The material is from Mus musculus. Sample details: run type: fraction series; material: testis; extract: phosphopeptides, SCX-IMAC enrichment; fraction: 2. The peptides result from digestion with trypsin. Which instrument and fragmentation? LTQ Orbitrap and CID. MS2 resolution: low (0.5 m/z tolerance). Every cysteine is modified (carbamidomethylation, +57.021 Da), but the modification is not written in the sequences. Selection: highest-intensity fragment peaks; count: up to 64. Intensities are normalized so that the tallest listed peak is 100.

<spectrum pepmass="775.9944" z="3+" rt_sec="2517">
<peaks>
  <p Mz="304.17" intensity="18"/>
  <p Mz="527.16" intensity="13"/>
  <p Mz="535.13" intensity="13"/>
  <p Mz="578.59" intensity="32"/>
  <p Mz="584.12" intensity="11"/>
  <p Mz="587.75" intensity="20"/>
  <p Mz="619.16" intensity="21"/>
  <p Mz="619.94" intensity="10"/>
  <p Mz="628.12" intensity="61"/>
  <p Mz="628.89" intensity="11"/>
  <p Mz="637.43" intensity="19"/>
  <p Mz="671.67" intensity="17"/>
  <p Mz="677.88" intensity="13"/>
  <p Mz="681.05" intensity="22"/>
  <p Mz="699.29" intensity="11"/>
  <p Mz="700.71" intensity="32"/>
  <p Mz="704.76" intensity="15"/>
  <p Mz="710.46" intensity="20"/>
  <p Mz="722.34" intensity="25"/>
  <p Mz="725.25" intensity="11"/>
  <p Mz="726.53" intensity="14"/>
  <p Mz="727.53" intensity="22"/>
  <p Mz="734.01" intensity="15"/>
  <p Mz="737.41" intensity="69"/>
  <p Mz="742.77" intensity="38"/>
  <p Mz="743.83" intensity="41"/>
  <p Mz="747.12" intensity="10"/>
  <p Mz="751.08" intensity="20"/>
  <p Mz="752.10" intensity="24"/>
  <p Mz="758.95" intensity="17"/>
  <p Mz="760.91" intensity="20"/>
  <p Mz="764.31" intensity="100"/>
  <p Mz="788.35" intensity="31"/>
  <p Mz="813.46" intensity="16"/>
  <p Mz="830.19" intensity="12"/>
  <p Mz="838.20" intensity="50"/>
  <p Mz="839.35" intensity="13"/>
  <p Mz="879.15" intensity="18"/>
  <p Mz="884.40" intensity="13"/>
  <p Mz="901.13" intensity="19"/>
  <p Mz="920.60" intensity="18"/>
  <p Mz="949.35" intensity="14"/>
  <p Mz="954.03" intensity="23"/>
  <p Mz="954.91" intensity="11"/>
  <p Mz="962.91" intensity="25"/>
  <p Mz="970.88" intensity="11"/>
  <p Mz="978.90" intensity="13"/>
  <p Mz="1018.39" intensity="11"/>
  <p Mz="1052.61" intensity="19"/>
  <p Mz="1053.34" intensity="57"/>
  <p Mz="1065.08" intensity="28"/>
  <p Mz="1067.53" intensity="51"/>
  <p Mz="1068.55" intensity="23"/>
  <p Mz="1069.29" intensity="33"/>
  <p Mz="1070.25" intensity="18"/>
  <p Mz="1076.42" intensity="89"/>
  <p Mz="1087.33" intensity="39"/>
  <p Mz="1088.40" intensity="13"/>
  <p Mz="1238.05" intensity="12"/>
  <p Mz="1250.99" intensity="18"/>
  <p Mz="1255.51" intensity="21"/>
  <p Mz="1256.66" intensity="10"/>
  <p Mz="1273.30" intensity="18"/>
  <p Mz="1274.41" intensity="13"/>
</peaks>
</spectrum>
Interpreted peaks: 304.17 y2 +ER; 584.12 y4 +S(ph)L; 751.08 y5 +S(ph); 838.20 y6 +S; 1053.34 y8 +SQ; 527.16 y8++; 920.60 y16++; 830.19 b7; 901.13 b8 +A; 1087.33 b10 +SV; 587.75 b11++ +S; 637.43 b12++ +V; 681.05 b13++ +S; 788.35 b15++ +QS; 1076.42 b19++; 578.59 b11-H2O++; 1255.51 b12-H2O; 628.12 b12-H2O++; 962.91 b18-H3PO4++; 1067.53 b19-H2O++; 743.83 precursor-H3PO4+++; 839.35 y6 13C; 1088.40 b10 13C; 1256.66 b12-H2O 13C
Plausible peptides: {"QPTCTELASVSVSQSS(ph)S(ph)LER": "very likely, 85%", "QPTCTELASVSVSQS(ph)SS(ph)LER": "long shot, 10%"}
These differ only in where the modification sits.
Molecular formula: C87H150N26O42P2S | Theoretical neutral mass: 2324.9597 Da | Mass error: +0.7 ppm | Share of listed intensity explained: 46% | Bonds covered: 12 of 19 | From protein: Acrosomal protein KIAA1210 (Kiaa1210, E9Q0C6) | Protein positions: 1066-1085 | Neutral mass: 2324.961 Da